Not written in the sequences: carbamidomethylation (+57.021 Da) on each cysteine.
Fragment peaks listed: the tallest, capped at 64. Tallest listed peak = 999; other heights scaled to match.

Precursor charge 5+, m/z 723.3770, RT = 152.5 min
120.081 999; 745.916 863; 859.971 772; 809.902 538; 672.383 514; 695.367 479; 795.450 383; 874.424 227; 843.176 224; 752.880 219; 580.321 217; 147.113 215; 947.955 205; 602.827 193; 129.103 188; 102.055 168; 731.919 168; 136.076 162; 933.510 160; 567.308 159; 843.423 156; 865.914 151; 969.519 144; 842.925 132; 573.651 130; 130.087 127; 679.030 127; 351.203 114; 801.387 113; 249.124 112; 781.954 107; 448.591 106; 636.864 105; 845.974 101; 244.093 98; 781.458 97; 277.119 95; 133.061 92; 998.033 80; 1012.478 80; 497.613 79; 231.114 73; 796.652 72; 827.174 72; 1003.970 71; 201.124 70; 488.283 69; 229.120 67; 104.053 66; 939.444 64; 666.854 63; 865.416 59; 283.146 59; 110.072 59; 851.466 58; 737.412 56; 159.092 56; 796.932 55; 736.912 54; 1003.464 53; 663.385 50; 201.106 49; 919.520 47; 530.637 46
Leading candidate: EVRLVPGRHDIAFVEFENDGQAGAARDALQGFK
Confidence: 98%
Modifications: none
Chemical formula: C159H246N48O49
Theoretical neutral mass: 3611.8233 Da
Error: +7.0 ppm
Protein: U2 small nuclear ribonucleoprotein B'' (SNRPB2, P08579)
Taxon: Homo sapiens
Precursor neutral mass: 3611.849 Da
Stretches of unproven order: E1-V2, R3-D10, G23-D27, A28-Q30, G31-F32
Peak identities:
120.081 999 (immonium F); 745.916 863 (b13^2+); 859.971 772 (b15^2+); 809.902 538 (y16^2+); 672.383 514 (b12^2+); 695.367 479 (y14^2+); 795.450 383 (b14^2+); 874.424 227 (y17^2+); 843.176 224 (?); 752.880 219 (y15^2+); 580.321 217 (b10^2+); 147.113 215 (y1); 947.955 205 (y18^2+); 602.827 193 (y12^2+); 129.103 188 (y1-H2O); 102.055 168 (a1); 731.919 168 (?); 136.076 162 (?); 933.510 160 (b16^2+); 567.308 159 (y11^2+); 843.423 156 (?); 865.914 151 (y17-NH3^2+); 969.519 144 (?); 842.925 132 (?); 573.651 130 (b15^3+); 130.087 127 (y1-NH3); 679.030 127 (?); 351.203 114 (y3); 801.387 113 (y16-NH3^2+); 249.124 112 (int(EF-CO)); 781.954 107 (?); 448.591 106 (b12^3+); 636.864 105 (b11^2+); 845.974 101 (?); 244.093 98 (int(EN)); 781.458 97 (?); 277.119 95 (int(EF)); 133.061 92 (?); 998.033 80 (b17^2+); 1012.478 80 (y19^2+); 497.613 79 (b13^3+); 231.114 73 (?); 796.652 72 (?); 827.174 72 (?); 1003.970 71 (y19-NH3^2+); 201.124 70 (a2); 488.283 69 (?); 229.120 67 (b2); 104.053 66 (?); 939.444 64 (y18-NH3^2+); 666.854 63 (y13^2+); 865.416 59 (y17-H2O^2+); 283.146 59 (?); 110.072 59 (immonium H); 851.466 58 (b15-NH3^2+); 737.412 56 (b13-H2O^2+ isotope); 159.092 56 (?); 796.932 55 (?); 736.912 54 (b13-H2O^2+); 1003.464 53 (?); 663.385 50 (y6); 201.106 49 (?); 919.520 47 (?); 530.637 46 (b14^3+)

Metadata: Sample species: Homo sapiens. Sample conditions: method: Q Exactive, LC-MS/MS. Protease: trypsin. Fragmentation | HCD.